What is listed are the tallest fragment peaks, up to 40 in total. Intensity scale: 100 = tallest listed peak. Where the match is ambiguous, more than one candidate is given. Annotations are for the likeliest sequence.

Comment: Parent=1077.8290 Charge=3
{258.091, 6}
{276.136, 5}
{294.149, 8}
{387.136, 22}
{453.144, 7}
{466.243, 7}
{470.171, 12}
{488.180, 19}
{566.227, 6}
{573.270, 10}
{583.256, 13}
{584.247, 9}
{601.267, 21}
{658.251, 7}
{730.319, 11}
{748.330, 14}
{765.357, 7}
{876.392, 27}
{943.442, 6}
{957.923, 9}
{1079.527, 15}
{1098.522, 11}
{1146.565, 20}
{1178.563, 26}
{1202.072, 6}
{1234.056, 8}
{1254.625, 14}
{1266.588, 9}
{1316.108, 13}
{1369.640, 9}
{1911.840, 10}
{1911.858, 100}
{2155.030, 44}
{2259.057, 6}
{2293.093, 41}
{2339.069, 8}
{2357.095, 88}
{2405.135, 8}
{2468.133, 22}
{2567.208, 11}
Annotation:
mz,ion
294.149,y(2) +M(ox)K
943.442,y(8)
1266.588,y(10) +H(cam)E
1911.858,y(17)
2259.057,y(20) +SFI
1178.563,y(21)²⁺ +P
1316.108,y(23)²⁺ +FQ
258.091,b(2) +C(cam)P
387.136,b(3) +E
488.180,b(4) +T
601.267,b(5) +L
748.330,b(6) +F
876.392,b(7) +Q
1369.640,b(24)²⁺
276.136,y(2)-H2O
2339.069,y(21)-NH3
1234.056,y(22)-NH3²⁺
470.171,b(4)-H2O
583.256,b(5)-H2O
730.319,b(6)-H2O
573.270,a(5)
Top hit: C(cam)PETLFQPSFIGMESAGIH(cam)ETAYNSIM(ox)K (30%); C(cam)PETLFQPSFIGMESAGIHE(cam)TAYNSIM(ox)K (5%); something unlisted (65%)
The site of the modification is ambiguous.

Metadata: Derived from Danio rerio. Recorded for this sample: material: regenerating mandible tissue. Digestion of the proteins employed trypsin. The mass spectrometer was Q Exactive HF. Fragment peaks have been charge-reduced to 1+ wherever their charge could be determined.